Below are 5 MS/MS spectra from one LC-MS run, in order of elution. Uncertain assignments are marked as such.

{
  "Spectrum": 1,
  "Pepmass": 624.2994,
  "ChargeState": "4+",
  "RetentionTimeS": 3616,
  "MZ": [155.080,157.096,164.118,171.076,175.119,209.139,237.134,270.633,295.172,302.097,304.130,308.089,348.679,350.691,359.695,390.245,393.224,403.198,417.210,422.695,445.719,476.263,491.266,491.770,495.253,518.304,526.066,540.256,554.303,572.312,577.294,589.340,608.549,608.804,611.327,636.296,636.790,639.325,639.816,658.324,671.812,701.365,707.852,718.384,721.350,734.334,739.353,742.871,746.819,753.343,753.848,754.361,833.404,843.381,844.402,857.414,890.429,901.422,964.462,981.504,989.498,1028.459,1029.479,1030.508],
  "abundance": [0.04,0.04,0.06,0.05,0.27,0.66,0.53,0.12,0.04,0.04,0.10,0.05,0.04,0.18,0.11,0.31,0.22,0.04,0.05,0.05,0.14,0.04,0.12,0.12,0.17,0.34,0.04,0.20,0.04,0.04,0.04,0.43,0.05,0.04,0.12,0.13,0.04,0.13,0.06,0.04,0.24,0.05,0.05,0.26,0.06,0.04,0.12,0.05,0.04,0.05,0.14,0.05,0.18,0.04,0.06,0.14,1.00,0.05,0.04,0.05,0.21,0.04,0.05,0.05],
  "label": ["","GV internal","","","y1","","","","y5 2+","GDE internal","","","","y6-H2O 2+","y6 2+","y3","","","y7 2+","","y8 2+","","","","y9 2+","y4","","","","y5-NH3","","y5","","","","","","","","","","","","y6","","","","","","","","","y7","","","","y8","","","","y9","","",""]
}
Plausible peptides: {"HQ[+0.9840]GVMVGMGQKDAYVGDEAQSKR as its M+2 isotope": "50%", "HQGVMVGMGQ[+0.9840]KDAYVGDEAQSKR as its M+2 isotope": "30%", "HQGVMVGMGQKDAYVGDEAQSKR as its M+3 isotope": "10%"}
The 1 Da shift has two readings: isotope or deamidation.

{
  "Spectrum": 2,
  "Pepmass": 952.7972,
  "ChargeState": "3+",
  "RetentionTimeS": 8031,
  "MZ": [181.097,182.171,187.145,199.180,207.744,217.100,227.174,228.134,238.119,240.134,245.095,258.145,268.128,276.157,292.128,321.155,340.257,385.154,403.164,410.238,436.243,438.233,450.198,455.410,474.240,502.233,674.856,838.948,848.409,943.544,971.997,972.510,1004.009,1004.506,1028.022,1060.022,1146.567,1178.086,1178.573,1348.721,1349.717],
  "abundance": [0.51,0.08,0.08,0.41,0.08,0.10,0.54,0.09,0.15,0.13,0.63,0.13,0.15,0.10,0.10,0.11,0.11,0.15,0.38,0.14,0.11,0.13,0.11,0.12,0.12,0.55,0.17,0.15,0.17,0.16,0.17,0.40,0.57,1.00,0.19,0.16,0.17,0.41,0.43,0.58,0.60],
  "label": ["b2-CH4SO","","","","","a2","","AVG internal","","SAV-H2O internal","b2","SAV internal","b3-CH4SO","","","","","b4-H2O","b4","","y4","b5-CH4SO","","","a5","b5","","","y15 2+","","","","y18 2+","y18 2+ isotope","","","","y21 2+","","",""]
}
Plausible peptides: {"M[+15.9949]PSAVGYQPTLGTEM[+15.9949]GELQERITSTK": "35%", "MP[+15.9949]SAVGYQPTLGTEM[+15.9949]GELQERITSTK": "5%"}
Too few site-determining ions to place the modification firmly.

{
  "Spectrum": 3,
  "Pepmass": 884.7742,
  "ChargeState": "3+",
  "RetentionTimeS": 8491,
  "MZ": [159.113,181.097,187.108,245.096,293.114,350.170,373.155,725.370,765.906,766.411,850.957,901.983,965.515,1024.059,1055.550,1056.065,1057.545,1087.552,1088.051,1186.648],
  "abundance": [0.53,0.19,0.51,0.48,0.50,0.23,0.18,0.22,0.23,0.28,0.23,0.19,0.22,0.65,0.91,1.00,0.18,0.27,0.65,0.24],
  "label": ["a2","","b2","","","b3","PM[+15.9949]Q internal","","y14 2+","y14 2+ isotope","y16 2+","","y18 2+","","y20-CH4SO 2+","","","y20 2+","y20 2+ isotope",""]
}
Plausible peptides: {"SVYEPM[+15.9949]QTGITAIDSM[+15.9949]IPIGRGQR": "30%", "SVYEPM[+15.9949]QTGITAIDSMIP[+15.9949]IGRGQR": "5%"}
Too few site-determining ions to place the modification firmly.

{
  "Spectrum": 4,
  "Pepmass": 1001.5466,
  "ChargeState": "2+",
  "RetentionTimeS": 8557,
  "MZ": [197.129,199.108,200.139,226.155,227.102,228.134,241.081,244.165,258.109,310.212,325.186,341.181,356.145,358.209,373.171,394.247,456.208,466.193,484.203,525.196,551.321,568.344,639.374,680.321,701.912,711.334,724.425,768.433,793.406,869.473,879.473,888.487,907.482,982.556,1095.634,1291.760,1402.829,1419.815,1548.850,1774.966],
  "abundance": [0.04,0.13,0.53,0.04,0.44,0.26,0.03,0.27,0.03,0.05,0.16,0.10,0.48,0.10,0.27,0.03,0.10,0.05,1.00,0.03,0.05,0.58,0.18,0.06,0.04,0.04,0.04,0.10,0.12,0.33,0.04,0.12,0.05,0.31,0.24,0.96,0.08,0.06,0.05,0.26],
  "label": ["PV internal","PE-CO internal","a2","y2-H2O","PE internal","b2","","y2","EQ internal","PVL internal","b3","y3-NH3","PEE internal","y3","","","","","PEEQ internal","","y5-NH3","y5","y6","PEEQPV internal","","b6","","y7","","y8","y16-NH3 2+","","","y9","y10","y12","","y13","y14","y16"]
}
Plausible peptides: {"[+57.0215]-VAPEEQPVLLTEAPLNPK": "70%"}

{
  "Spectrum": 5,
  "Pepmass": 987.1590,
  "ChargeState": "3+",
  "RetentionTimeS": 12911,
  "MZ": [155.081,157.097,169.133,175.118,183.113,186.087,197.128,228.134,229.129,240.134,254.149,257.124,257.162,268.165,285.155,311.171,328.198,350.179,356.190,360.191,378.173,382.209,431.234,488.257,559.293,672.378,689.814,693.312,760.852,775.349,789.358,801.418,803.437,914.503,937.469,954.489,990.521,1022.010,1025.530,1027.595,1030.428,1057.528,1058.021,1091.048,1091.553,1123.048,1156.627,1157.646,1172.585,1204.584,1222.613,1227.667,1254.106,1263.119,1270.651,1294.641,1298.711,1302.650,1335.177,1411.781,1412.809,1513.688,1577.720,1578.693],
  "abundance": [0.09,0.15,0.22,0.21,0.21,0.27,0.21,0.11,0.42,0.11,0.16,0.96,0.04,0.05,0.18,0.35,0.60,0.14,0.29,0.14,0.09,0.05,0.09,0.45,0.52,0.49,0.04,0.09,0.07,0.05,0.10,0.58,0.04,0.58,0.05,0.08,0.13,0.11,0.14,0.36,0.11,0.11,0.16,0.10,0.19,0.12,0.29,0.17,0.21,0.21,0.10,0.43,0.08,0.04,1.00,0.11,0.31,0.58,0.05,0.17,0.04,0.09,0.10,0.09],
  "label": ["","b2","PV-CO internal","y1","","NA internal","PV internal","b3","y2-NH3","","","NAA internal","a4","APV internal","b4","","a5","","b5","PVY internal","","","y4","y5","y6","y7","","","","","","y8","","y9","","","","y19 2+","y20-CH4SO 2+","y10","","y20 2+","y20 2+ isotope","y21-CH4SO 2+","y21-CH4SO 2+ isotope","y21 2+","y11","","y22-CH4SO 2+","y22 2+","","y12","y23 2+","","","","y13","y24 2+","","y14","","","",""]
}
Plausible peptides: {"VGAGAPVYMAAVM[+15.9949]EYLAAEILELAGNAAR with a sodium ion in place of a proton (+21.982 Da); the site is not settled": "75%", "VGAGAPVYM[+15.9949]AAVMEYLAAEILELAGNAAR with a sodium ion in place of a proton (+21.982 Da); the site is not settled": "15%"}
Too few site-determining ions to place the modification firmly.

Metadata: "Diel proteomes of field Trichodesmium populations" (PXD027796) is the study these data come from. Field populations of the nitrogen-fixing cyanobacterium Trichodesmium were sampled over a diel cycle in the subtropical Atlantic to follow day-night oscillations of the proteome. Colonies were collected in biological triplicate at several time points, and the study asks how photosynthesis and nitrogen fixation can occur together during the day. The sample: organism: Trichodesmium; material: colonies of mixed morphology; setting: open ocean surface, subtropical Atlantic; extract: SDS protein extract, tryptic digest. The proteins were cleaved with trypsin. For these measurements the instrument was Q Exactive HF.